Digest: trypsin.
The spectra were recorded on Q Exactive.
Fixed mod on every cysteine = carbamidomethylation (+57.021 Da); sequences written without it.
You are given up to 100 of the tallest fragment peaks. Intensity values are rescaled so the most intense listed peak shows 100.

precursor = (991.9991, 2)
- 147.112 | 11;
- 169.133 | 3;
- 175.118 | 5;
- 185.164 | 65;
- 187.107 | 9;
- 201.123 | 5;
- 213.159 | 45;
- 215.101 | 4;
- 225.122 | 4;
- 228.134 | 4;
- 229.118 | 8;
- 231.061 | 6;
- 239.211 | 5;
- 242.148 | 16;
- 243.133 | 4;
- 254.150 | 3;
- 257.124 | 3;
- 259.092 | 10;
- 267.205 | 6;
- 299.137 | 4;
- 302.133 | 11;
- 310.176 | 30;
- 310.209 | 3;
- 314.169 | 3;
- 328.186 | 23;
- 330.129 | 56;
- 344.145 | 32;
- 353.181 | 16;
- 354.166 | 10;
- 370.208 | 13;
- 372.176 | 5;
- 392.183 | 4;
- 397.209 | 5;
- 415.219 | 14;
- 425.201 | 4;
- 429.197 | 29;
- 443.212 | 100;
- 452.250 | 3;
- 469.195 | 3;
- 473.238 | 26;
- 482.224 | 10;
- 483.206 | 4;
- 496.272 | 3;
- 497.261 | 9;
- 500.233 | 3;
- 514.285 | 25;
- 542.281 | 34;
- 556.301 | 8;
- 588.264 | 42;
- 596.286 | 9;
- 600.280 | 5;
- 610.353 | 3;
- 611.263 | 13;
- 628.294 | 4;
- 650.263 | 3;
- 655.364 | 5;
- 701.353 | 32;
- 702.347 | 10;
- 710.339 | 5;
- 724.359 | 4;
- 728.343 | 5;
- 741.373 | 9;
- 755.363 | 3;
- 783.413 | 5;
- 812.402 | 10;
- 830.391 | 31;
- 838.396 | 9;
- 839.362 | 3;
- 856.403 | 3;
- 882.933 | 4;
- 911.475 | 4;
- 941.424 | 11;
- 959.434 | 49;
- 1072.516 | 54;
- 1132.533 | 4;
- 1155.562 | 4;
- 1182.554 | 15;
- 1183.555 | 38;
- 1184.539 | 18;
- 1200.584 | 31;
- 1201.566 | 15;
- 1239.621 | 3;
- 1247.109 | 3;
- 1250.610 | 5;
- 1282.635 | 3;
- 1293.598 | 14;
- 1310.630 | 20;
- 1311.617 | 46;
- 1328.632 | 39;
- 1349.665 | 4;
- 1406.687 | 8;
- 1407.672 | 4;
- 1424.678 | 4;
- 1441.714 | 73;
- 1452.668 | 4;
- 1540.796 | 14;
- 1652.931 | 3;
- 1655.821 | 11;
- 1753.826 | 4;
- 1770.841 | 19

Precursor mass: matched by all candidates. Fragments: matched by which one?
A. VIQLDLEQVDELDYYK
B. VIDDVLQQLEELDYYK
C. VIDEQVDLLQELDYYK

Answer: B (VIDDVLQQLEELDYYK). Ion types: b and y; matched: 9 for A, 20 for B and 11 for C.

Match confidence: high, 99%
Peak labels: 147.11 is y1 | 310.18 is y2 | 473.24 is y3 | 588.26 is y4 | 701.35 is y5 | 830.39 is y6 | 959.43 is y7 | 1072.52 is y8 | 1200.58 is y9 | 1328.63 is y10 | 1441.71 is y11 | 1540.80 is y12 | 1655.82 is y13 | 1770.84 is y14 | 213.16 is b2 | 328.19 is b3 | 443.21 is b4 | 542.28 is b5 | 655.36 is b6 | 911.48 is b8 | 941.42 is y7-H2O | 1182.55 is y9-H2O | 1183.56 is y9-NH3 | 1310.63 is y10-H2O | 1311.62 is y10-NH3 | 1424.68 is y11-NH3 | 1753.83 is y14-NH3 | 425.20 is b4-H2O | 185.16 is a2 | 415.22 is a4 | 514.29 is a5 | 187.11 is internal DV-CO | 201.12 is internal ID-CO | 215.10 is internal DV | 225.12 is internal LE-H2O | 229.12 is internal ID | 231.06 is internal DD | 242.15 is internal LQ | 243.13 is internal LE | 257.12 is internal QQ | 259.09 is internal EE | 330.13 is internal DDV | 344.15 is internal IDD | 354.17 is internal LEE-H2O | 370.21 is internal LQQ | 372.18 is internal LEE | 392.18 is internal LDY | 500.23 is internal QLEE